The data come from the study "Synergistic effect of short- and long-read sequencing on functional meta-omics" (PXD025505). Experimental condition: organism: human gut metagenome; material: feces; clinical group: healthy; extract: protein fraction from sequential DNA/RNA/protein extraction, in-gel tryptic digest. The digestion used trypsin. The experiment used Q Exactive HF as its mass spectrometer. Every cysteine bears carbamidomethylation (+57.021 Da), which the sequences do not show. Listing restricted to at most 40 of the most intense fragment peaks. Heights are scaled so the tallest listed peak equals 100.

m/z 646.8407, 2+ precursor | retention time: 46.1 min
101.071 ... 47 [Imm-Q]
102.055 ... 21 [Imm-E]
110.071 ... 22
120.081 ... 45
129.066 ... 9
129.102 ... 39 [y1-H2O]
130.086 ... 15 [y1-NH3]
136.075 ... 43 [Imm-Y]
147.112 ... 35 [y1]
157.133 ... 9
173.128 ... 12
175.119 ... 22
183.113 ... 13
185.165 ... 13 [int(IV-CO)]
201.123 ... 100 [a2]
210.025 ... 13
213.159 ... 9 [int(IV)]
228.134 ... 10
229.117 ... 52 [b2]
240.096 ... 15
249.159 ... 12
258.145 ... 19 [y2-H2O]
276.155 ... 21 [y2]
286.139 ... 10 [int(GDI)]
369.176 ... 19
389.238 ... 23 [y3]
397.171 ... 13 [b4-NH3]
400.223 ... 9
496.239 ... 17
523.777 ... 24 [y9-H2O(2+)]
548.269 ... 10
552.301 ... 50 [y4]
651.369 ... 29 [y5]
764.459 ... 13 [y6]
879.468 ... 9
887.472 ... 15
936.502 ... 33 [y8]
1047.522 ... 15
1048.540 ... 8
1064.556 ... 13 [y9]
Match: VEQGDIVYIEK [99%]
Modifications: none
Formula: C58H93N13O20
Theoretical neutral mass: 1291.6660 Da
Precursor error: +0.7 ppm
Bonds covered: 8 of 10
Precursor neutral mass: 1291.667 Da